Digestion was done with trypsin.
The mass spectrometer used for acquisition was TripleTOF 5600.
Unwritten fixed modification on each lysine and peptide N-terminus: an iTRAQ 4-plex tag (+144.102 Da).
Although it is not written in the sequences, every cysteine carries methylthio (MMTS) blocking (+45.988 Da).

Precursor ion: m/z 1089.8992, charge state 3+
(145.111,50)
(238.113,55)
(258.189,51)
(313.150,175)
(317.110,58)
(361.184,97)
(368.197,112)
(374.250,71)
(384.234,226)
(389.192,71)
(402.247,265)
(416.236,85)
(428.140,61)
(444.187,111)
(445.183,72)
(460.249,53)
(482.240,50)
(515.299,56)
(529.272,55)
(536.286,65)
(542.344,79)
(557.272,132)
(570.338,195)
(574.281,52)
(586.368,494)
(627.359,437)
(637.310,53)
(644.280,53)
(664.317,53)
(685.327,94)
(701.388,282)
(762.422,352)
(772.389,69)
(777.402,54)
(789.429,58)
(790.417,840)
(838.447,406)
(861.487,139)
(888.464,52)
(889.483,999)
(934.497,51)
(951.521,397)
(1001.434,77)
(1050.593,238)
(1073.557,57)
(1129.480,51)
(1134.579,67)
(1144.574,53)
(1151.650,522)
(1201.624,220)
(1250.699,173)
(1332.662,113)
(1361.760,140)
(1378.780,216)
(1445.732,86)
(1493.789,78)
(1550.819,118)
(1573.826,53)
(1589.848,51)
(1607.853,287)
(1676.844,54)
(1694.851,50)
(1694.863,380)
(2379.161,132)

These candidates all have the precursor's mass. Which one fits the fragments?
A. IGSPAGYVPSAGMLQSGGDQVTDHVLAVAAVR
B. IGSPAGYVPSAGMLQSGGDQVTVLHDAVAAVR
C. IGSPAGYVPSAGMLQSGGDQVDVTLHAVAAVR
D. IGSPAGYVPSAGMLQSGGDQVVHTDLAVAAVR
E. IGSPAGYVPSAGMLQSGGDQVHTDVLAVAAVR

Candidate B.

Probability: 99%
Interpreted peaks:
b1 258.189
GSPA internal 313.150
a3 374.250
b3-18 384.234
b3 402.247
PSAGM internal 444.187
PSAGML internal 557.272
b5 570.338
y6 586.368
b6 627.359
y7 701.388
a7 762.422
b7 790.417
y8 838.447
a8 861.487
b8 889.483
y9-17 934.497
y9 951.521
y10 1050.593
b10 1073.557
y11 1151.650
b12 1201.624
y12 1250.699
b13 1332.662
y13-17 1361.760
y13 1378.780
b14 1445.732
y14 1493.789
y15 1550.819
b15 1573.826
y16-18 1589.848
y16 1607.853
y17-18 1676.844
y17 1694.863
y24 2379.161